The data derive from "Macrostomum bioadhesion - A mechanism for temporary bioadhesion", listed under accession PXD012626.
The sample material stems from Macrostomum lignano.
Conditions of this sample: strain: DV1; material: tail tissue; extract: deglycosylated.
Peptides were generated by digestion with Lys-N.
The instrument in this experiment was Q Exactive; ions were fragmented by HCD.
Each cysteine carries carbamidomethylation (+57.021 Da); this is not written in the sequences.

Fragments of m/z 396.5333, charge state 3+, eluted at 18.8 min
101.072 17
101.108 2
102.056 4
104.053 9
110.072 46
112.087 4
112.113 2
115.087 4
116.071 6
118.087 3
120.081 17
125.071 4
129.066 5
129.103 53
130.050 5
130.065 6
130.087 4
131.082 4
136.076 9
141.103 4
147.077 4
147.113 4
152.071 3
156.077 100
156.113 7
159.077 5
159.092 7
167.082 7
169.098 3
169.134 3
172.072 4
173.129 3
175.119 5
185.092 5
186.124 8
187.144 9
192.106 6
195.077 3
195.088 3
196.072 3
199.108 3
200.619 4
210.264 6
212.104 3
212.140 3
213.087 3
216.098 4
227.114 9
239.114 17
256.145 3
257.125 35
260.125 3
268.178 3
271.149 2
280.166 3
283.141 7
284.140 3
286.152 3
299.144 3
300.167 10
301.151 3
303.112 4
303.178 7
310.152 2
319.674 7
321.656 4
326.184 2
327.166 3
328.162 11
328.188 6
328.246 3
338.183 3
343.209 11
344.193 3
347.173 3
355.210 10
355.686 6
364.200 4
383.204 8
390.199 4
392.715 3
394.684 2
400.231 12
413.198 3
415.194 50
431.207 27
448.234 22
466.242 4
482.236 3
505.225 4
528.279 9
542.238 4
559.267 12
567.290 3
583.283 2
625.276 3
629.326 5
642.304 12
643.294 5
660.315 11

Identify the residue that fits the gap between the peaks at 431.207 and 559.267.
The spacing comes out at 128.060. That corresponds to glutamine (Q), residue mass 128.059.

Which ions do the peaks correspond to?
Q immonium 101.072, a(1) 101.108, M immonium 104.053, H immonium 110.072, y(2)++ 129.066, internal SA-CO 131.082, y(1) 156.077, internal SA 159.077, b(2)-NH3 169.098, internal GGG 172.072, b(2) 186.124, y(2)-H2O 239.114, y(2) 257.125, internal SAT 260.125, b(4)-NH3 283.141, b(4) 300.167, internal GGGM 303.112, y(3)-H2O 310.152, b(7)-H2O++ 321.656, y(3) 328.162, b(5)-H2O 413.198, y(4) 415.194, b(5) 431.207, b(10)++ 466.242, y(5) 528.279, b(6)-NH3 542.238, b(6) 559.267, y(6) 629.326, b(7)-H2O 642.304, b(7)-NH3 643.294, b(7) 660.315

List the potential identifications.
KGGGMQTISATH
Posterior probability: 0.99
Other contenders: none

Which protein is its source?
Paramyosin (A0A1I8H0I2), residues 687 to 698; it is shared, with other genes numbering 15.

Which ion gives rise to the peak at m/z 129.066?
m/z 129.066 is due to y(2)++, that is, the last 2 residues (TH), charge 2+.

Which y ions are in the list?
y1, y2, y3, y4, y5 and y6.

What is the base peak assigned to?
Peak at m/z 156.077, assigned y(1): the last residue (H), charge 1+.